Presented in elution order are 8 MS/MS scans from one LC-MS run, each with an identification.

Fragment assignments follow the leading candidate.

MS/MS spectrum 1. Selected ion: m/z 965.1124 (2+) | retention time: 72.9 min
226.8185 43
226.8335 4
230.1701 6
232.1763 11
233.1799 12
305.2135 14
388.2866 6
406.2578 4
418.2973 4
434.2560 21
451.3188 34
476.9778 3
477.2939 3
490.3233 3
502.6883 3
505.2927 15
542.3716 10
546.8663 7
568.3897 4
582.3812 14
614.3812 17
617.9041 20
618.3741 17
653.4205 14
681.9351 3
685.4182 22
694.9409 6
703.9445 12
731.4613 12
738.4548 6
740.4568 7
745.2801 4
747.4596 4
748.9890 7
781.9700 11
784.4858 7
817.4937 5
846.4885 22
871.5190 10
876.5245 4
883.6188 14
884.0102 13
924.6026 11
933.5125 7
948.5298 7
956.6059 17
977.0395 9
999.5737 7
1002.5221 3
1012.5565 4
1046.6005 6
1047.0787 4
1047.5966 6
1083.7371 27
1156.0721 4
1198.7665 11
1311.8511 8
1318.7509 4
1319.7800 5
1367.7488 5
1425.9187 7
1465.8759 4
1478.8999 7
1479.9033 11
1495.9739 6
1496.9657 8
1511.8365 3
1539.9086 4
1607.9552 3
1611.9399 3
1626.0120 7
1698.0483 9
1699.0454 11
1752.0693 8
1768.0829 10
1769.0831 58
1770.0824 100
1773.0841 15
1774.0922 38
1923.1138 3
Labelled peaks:
- 451.3188: y1 +K(+304.21)
- 883.6188: y2 +K(+304.21)
- 1083.7371: y4 +SL
- 542.3716: y4(2+)
- 1198.7665: y5 +D
- 1311.8511: y6 +L
- 1495.9739: y8 +AL
- 434.2560: b1 +(+304.21)-E
- 505.2927: b2 +A
- 618.3741: b3 +L
- 731.4613: b4 +L
- 846.4885: b5 +D
- 933.5125: b6 +S
- 1046.6005: b7 +L
- 1478.8999: b8 +K(+304.21)
- 406.2578: a1
- 477.2939: a2
- 956.6059: prec-17(2+)
- 305.2135: intact tag
- 1047.5966: b7+i
- 1479.9033: b8+i
- 1496.9657: y8+i
Suggested sequence: (+304.21)-EALLDSLK(+304.21)K(+304.21) (prob. 0.99)

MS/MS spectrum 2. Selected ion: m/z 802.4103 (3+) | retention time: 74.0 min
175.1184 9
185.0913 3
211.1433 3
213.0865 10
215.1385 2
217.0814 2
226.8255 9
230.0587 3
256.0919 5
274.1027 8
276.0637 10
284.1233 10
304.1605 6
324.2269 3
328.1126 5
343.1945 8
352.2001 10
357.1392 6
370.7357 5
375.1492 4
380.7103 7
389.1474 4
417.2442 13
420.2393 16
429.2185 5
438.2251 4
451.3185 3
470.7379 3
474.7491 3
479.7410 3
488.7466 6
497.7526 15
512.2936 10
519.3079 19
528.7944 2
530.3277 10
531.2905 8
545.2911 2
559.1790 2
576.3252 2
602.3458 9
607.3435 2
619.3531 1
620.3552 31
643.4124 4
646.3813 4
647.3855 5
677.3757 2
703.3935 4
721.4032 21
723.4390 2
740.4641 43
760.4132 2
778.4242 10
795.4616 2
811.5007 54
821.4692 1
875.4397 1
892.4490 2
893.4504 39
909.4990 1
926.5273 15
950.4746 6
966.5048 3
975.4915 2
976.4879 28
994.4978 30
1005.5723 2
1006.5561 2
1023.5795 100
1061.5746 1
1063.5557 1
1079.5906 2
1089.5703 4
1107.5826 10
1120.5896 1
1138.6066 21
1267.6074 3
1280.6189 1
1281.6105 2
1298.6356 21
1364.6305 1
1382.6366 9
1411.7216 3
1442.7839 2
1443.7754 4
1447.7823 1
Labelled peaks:
- 175.1184: y1 +R
- 304.1605: y2 +E
- 417.2442: y3 +L
- 530.3277: y4 +I
- 643.4124: y5 +I
- 740.4641: y6 +P
- 370.7357: y6(2+)
- 811.5007: y7 +A
- 926.5273: y8 +D
- 1023.5795: y9 +P
- 512.2936: y9(2+)
- 1138.6066: y10 +D
- 1298.6356: y11 +C(+57.02)
- 1411.7216: y12 +L
- 420.2393: b1 +(+304.21)-D
- 519.3079: b2 +V
- 620.3552: b3 +T
- 721.4032: b4 +T
- 778.4242: b5 +G
- 893.4504: b6 +D
- 994.4978: b7 +T
- 1107.5826: b8 +L
- 1267.6074: b9 +C(+57.02)
- 1382.6366: b10 +D
- 723.4390: y6-17
- 909.4990: y8-17
- 1005.5723: y9-18
- 1006.5561: y9-17
- 1120.5896: y10-18
- 1280.6189: y11-18
- 1281.6105: y11-17
- 602.3458: b3-18
- 703.3935: b4-18
- 760.4132: b5-18
- 875.4397: b6-18
- 976.4879: b7-18
- 1089.5703: b8-18
- 1364.6305: b10-18
- 966.5048: a7
- 1079.5906: a8
- 185.0913: internal DP-28
- 211.1433: internal PI
- 213.0865: internal DP
- 215.1385: internal TL
- 217.0814: internal DT
- 256.0919: internal TGD-18
- 274.1027: internal TGD
- 276.0637: internal C(+57.02)D
- 284.1233: internal PDA
- 324.2269: internal PII
- 328.1126: internal DPD
- 375.1492: internal TTGD
- 389.1474: internal LC(+57.02)D
- 607.3435: internal PDAPII
Suggested sequence: (+304.21)-DVTTGDTLC(+57.02)DPDAPIILER (prob. 0.99)

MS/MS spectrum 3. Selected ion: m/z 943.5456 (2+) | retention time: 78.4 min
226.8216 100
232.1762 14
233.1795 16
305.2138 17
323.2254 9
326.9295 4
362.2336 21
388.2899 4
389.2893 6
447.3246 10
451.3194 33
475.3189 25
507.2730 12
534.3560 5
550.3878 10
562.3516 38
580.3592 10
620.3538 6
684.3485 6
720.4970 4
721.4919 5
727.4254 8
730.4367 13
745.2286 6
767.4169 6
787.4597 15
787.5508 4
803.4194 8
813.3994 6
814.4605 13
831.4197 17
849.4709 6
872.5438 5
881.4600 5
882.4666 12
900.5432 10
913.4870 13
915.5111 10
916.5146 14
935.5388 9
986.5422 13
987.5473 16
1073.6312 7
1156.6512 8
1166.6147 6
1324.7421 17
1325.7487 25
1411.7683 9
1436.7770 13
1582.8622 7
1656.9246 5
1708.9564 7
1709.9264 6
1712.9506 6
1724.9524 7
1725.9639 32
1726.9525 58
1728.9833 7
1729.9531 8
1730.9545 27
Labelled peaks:
- 451.3194: y1 +K(+304.21)
- 580.3592: y2 +E
- 727.4254: y3 +F
- 814.4605: y4 +S
- 915.5111: y5 +T
- 986.5422: y6 +A
- 1156.6512: y8 +GL
- 1324.7421: y10 +PA
- 1411.7683: y11 +S
- 362.2336: b1 +(+304.21)-G
- 475.3189: b2 +I
- 562.3516: b3 +S
- 730.4367: b5 +PA
- 787.4597: b6 +G
- 900.5432: b7 +L
- 447.3246: a2
- 534.3560: a3
- 872.5438: a7
- 305.2138: intact tag
- 987.5473: y6+i
- 1325.7487: y10+i
Suggested sequence: (+304.21)-GISPAGLATSFEK(+304.21) (prob. 0.99)

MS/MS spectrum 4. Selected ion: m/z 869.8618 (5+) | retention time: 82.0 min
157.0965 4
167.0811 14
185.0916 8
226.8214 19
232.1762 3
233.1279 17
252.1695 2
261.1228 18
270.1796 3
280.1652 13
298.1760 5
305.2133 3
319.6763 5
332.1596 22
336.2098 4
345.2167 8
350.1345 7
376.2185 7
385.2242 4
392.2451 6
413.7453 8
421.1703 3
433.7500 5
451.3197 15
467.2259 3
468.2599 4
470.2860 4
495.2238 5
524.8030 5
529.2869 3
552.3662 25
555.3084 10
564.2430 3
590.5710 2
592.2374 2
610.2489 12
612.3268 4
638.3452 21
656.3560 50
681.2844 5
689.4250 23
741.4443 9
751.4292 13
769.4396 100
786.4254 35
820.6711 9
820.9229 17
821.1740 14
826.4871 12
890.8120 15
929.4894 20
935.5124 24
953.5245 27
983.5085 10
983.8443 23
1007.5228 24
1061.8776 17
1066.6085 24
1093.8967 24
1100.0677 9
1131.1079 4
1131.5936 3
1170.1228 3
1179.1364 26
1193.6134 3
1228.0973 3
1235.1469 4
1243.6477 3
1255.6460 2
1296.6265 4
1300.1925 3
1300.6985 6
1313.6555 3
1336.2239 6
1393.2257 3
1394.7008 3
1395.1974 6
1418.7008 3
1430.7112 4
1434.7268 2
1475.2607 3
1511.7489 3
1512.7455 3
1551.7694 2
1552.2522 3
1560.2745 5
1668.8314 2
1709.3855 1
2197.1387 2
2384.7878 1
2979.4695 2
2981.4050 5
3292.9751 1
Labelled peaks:
- 451.3197: y1 +K(+304.21)
- 552.3662: y2 +T
- 689.4250: y3 +H
- 345.2167: y3(2+)
- 826.4871: y4 +H
- 413.7453: y4(2+)
- 470.2860: y5(2+) +I
- 1300.6985: y8 +TME
- 1179.1364: y14(2+)
- 786.4254: y14(3+)
- 1243.6477: y15(2+) +E
- 1300.1925: y16(2+) +L
- 890.8120: y17(3+) +A
- 1393.2257: y18(2+) +D
- 983.5085: y19(3+) +Y
- 1093.8967: y22(3+) +PYA
- 1131.5936: y23(3+) +L
- 392.2451: b1 +(+304.21)-S
- 555.3084: b2 +Y
- 656.3560: b3 +T
- 769.4396: b4 +L
- 953.5245: b6 +PS
- 1066.6085: b7 +L
- 336.2098: y3-18(2+)
- 1170.1228: y14-18(2+)
- 1235.1469: y15-17(2+)
- 638.3452: b3-18
- 751.4292: b4-18
- 935.5124: b6-18
- 741.4443: a4
- 157.0965: internal PS-28
- 167.0811: internal PS-18
- 185.0916: internal PS
- 233.1279: internal PY-28
- 261.1228: internal PY
- 280.1652: internal LPS-18
- 298.1760: internal LPS
- 332.1596: internal PYA
- 350.1345: internal AYD
- 421.1703: internal AYDA
- 495.2238: internal PYAY
- 610.2489: internal PYAYD
- 681.2844: internal PYAYDA
- 305.2133: intact tag
- 983.8443: y19(3+)+i
Suggested sequence: (+304.21)-SYTLPSLPYAYDALEPHFDK(+304.21)QTMEIHHTK(+304.21) (prob. 0.99)

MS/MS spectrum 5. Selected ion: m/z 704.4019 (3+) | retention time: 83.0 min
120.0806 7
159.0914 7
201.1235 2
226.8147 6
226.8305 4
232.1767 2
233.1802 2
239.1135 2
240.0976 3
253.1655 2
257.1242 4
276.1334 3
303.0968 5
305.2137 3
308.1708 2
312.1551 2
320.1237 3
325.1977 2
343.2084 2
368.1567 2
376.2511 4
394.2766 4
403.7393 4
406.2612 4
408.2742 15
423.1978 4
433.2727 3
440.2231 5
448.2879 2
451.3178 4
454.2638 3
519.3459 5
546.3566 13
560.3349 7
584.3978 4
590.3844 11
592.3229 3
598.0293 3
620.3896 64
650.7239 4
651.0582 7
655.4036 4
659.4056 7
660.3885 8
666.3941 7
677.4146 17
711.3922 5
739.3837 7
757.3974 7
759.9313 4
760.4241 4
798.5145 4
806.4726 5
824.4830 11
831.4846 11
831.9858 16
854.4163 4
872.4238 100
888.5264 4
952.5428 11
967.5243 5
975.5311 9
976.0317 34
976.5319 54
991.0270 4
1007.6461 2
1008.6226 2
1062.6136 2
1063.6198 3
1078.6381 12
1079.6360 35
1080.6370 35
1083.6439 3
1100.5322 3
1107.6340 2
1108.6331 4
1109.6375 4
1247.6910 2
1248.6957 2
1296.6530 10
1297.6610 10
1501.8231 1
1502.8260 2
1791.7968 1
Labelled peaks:
- 320.1237: y2 +WD
- 872.4238: y7
- 1100.5322: y9 +LD
- 1296.6530: y11 +PV
- 376.2511: b1 +(+304.21)-A
- 433.2727: b2 +G
- 546.3566: b3 +I
- 408.2742: b5(2+) +IR
- 620.3896: b9(2+)
- 854.4163: y7-18
- 798.5145: b5-17
- 448.2879: b6-17(2+)
- 831.4846: b13-17(2+)
- 325.1977: internal PAR
- 440.2231: internal DPAR
- 739.3837: internal PARDLW
- 159.0914: Imm-W
- 305.2137: intact tag
- 831.9858: b13-17(2+)+i
- 1297.6610: y11+i
Suggested sequence: (+304.21)-AGIIRPVLDPARDLWD (prob. 0.90)

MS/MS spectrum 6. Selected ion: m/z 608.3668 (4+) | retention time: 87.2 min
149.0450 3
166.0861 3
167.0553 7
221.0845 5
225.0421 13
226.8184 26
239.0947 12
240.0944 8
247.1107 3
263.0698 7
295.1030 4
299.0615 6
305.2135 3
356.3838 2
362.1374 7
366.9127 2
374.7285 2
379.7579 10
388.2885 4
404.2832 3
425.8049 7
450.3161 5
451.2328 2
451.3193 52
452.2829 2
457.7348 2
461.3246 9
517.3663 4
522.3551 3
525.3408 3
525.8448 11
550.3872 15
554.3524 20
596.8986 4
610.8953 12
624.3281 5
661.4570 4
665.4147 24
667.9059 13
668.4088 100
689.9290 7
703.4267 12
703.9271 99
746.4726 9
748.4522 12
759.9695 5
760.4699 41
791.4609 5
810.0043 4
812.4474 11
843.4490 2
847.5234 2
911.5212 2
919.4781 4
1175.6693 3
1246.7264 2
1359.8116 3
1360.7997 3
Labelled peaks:
- 451.3193: y1 +K(+304.21)
- 550.3872: y2 +V
- 665.4147: y3 +D
- 812.4474: y4 +M(+15.99)
- 911.5212: y5 +V
- 425.8049: b2(2+) +(+304.21)-K(+304.21)L
- 461.3246: b3(2+) +A
- 525.8448: b4(2+) +E
- 554.3524: b5(2+) +G
- 610.8953: b6(2+) +L
- 668.4088: b7(2+) +D
- 703.9271: b8(2+) +A
- 760.4699: b9(2+) +L
- 810.0043: b10(2+) +V
- 748.4522: y4-64
- 847.5234: y5-64
- 247.1107: internal VM(+15.99)
- 263.0698: internal M(+15.99)D
- 362.1374: internal VM(+15.99)D
- 305.2135: intact tag
Suggested sequence: (+304.21)-K(+304.21)LAEGLDALVM(+15.99)DVK(+304.21) (prob. 0.99)

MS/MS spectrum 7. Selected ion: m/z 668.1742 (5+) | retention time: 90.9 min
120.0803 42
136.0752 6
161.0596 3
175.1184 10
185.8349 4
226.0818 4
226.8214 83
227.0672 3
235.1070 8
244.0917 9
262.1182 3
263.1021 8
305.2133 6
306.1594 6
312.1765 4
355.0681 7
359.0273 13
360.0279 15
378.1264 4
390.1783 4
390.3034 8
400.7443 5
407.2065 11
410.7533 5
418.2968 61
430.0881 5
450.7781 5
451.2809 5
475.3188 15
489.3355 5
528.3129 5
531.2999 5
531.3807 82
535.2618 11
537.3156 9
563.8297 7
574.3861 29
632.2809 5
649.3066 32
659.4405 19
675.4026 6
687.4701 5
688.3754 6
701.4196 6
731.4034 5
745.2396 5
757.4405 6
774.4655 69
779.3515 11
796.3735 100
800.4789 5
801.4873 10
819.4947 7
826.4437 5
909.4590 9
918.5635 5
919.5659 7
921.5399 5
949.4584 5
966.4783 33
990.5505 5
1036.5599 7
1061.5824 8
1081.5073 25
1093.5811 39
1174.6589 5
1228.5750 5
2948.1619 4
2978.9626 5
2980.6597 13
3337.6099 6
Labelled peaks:
- 175.1184: y1 +R
- 312.1765: y2 +H
- 675.4026: y5 +HLI
- 774.4655: y6 +V
- 990.5505: y8 +SE
- 1061.5824: y9 +A
- 531.2999: y9(2+)
- 1174.6589: y10 +I
- 688.3754: y12(2+) +SN
- 826.4437: y14(2+) +YL
- 475.3188: b2 +(+304.21)-VA
- 574.3861: b3 +V
- 687.4701: b4 +I
- 757.4405: y6-17
- 136.0752: Imm-Y
- 305.2133: intact tag
Suggested sequence: (+304.21)-VAVIGGGNTAVEEALYLSNIASEVHLIHR (prob. 0.90)
Likely co-fragmented peptide: (+304.21)-LIQDFDGIFNQTMR (3+), giving y2 306.1594, y3 407.2065, b2 531.3807, y4 535.2618, y5 649.3066, b3 659.4405, y6 796.3735, y7 909.4590, b5 921.5399, y8 966.4783, b6 1036.5599, y9 1081.5073, b7 1093.5811, y10 1228.5750

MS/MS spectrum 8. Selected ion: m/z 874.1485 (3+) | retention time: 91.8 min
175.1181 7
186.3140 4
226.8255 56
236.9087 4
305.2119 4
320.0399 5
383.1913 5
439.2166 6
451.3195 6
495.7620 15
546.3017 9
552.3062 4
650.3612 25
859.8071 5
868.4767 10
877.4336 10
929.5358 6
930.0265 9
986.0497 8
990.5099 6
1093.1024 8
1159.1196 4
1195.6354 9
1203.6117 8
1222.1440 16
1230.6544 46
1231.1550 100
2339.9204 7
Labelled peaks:
- 175.1181: y1 +R
- 650.3612: y5
- 383.1913: y6(2+) +D
- 546.3017: y9(2+) +GRL
- 929.5358: y16(2+)
- 877.4336: b6
- 990.5099: b7 +L
- 986.0497: b16(2+)
- 1203.6117: y10-17
- 868.4767: prec-17(3+)
- 305.2119: intact tag
Suggested sequence: (+304.21)-GNTGENLLALLEGRLDNVVYR (prob. 0.90)

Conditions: Peptides were produced with trypsin as the protease. Instrument | Orbitrap Fusion Lumos.